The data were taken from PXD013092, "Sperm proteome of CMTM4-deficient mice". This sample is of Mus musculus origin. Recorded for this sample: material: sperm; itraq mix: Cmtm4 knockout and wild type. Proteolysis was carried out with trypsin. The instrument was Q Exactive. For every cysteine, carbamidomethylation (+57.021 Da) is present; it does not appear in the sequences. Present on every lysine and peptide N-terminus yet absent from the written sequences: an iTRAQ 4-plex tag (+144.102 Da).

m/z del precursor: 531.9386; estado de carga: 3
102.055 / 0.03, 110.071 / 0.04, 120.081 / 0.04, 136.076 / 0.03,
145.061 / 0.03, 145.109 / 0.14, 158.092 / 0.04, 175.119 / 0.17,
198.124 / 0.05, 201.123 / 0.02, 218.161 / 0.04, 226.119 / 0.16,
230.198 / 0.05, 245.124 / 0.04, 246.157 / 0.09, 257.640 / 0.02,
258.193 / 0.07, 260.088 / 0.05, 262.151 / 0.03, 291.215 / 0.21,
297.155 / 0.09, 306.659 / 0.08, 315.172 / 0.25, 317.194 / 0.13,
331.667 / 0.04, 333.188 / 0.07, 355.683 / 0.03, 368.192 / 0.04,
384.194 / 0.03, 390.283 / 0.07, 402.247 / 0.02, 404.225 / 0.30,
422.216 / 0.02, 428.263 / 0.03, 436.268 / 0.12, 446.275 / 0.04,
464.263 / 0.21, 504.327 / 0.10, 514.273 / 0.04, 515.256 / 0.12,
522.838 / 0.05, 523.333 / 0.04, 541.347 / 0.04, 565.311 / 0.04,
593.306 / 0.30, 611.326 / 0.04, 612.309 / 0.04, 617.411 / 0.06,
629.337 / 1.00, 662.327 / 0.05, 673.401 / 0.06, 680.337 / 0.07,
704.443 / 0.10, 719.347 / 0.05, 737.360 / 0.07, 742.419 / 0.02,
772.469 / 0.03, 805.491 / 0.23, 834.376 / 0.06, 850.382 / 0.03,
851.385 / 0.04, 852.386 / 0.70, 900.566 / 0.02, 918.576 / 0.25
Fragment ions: y1 +R = 175.119, y2 +S = 262.151, y3 +A = 333.188, y4 +A = 404.225, y6 +PQ = 629.337, y6(2+) = 315.172, y7 +I = 742.419, b1 +T = 246.157, b2 +A = 317.194, b3 +F = 464.263, b4 +E = 593.306, b5 +S = 680.337, b6 +G = 737.360, b7 +D = 852.386, y1-NH3 = 158.092, y2-NH3 = 245.124, y5-H2O = 514.273, y5-NH3 = 515.256, y5-H2O(2+) = 257.640, y6-H2O = 611.326, y6-NH3 = 612.309, y6-NH3(2+) = 306.659, b5-H2O = 662.327, b6-H2O = 719.347, b7-H2O = 834.376, a1 = 218.161, a3 = 436.268, a4 = 565.311, internal-SG = 145.061, internal-PQ-CO = 198.124, internal-PQ = 226.119, internal-SGD = 260.088, internal-PQA = 297.155, internal-PQAA = 368.192, immonium E = 102.055, immonium F = 120.081, tag ion = 145.109
Likeliest peptide: TAFESGDIPQAASR (99%)
Chemical formula: C65[13C]3H108N19[15N]O24
Calculated monoisotopic mass: 1592.7916 Da
Error: +1.5 ppm
Explained intensity: 73%
Bonds covered: 12 of 13
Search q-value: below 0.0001
From protein: Interferon-inducible GTPase 5 (Irgc, Q8C262)
Organism: Mus musculus
Observed mass: 1592.794 Da